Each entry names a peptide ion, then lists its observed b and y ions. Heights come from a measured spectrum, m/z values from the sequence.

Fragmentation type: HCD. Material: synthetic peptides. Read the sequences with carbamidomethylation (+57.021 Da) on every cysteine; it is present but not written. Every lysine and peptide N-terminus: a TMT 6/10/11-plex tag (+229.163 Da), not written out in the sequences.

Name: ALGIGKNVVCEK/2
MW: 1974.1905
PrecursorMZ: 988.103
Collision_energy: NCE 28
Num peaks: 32
301.2073 719 b1+
376.2757 999 y1+
414.2914 639 b2+
471.3128 749 b3+
505.3183 370 y2+
556.8632 100 b7++
584.3969 559 b4+
606.3975 170 b8++
641.4184 190 b5+
655.9316 180 b9++
665.3490 949 y3+
667.8970 70 y7++
696.4077 410 y8++
735.9470 200 b10++
752.9497 310 y9++
764.4174 649 y4+
781.4604 470 y10++
800.4683 260 b11++
838.0025 809 y11++
863.4858 280 y5+
977.5287 639 y6+
998.6763 420 b6+
1112.7192 569 b7+
1211.7876 629 b8+
1310.8561 679 b9+
1334.7866 160 y7+
1391.8081 839 y8+
1470.8867 180 b10+
1504.8922 140 y9+
1561.9136 579 y10+
1599.9293 430 b11+
1674.9977 300 y11+

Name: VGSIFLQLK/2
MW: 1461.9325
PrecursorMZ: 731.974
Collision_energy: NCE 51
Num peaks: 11
329.2386 310 b1+
376.2757 240 y1+
386.2601 360 b2+
473.2921 999 b3+
489.3598 130 y2+
586.3762 400 b4+
617.4184 50 y3+
730.5024 30 y4+
733.4446 240 b5+
846.5287 50 b6+
974.5872 20 b7+

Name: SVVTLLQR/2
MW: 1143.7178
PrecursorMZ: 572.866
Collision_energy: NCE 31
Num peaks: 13
175.1190 676 y1+
303.1775 59 y2+
317.2022 235 b1+
365.2345 59 y6++
416.2707 264 b2+
515.3391 264 b3+
529.3456 59 y4+
616.3867 441 b4+
630.3933 176 y5+
729.4617 999 y6+
828.5302 206 y7+
842.5549 529 b6+
970.6135 294 b7+

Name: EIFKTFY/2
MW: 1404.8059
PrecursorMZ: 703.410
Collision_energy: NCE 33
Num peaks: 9
359.2128 799 b1+
472.2969 549 b2+
488.8152 450 b4++
539.3391 809 b5++
612.8733 999 b6++
619.3653 260 b3+
787.4551 230 y4+
934.5236 460 y5+
1047.6077 390 y6+

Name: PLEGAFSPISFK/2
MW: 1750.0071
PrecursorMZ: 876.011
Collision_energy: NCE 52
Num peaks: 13
327.2230 210 b1+
376.2757 609 y1+
440.3070 699 b2+
523.3442 210 y2+
569.3496 729 b3+
610.3762 250 y3+
626.3711 999 b4+
697.4082 519 b5+
723.4603 20 y4+
820.5130 70 y5+
844.4766 140 b6+
907.5450 20 y6+
931.5087 50 b7+

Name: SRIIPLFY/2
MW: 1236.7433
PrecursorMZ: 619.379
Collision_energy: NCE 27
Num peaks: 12
182.0812 110 y1+
329.1496 300 y2+
350.2394 110 b4++
398.7657 90 b5++
455.3078 350 b6++
473.3033 40 b2+
528.8420 999 b7++
539.2864 180 y4+
652.3705 30 y5+
699.4715 200 b4+
909.6083 220 b6+
1056.6768 60 b7+

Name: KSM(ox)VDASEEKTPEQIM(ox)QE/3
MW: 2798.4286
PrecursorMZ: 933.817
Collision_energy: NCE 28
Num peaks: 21
276.1190 226 y2+
294.2177 32 b1++
411.2514 32 b3++
423.1544 548 y3+
518.2991 580 b5++
536.2385 97 y4+
553.8176 64 b6++
587.4281 64 b1+
597.3337 97 b7++
661.8550 161 b8++
664.2971 64 y5+
726.3762 129 b9++
890.3924 354 y7+
905.0052 483 b10++
955.5291 999 b11++
991.4401 97 y8+
1035.5909 64 b5+
1068.5767 258 b13++
1132.6060 451 b14++
1189.1481 612 b15++
1262.6658 290 b16++

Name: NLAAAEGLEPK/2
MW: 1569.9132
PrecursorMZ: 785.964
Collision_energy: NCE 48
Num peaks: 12
344.2131 999 b1+
376.2757 200 y1+
457.2972 519 b2+
473.3285 659 y2+
528.3343 529 b3+
599.3714 350 b4+
602.3711 30 y3+
670.4086 140 b5+
772.4766 30 y5+
799.4511 90 b6+
856.4726 120 b7+
969.5566 10 b8+

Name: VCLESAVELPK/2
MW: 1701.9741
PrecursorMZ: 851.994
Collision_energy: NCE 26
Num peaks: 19
329.2386 220 b1+
376.2757 60 y1+
473.3285 999 y2+
489.2693 80 b2+
586.4125 290 y3+
602.3533 100 b3+
715.4551 220 y4+
731.3959 200 b4+
814.5236 150 y5+
818.4280 90 b5+
885.5607 80 y6+
889.4651 180 b6+
972.5927 170 y7+
988.5335 210 b7+
1101.6353 80 y8+
1117.5760 330 b8+
1214.7194 50 y9+
1230.6602 500 b9+
1374.7500 120 y10+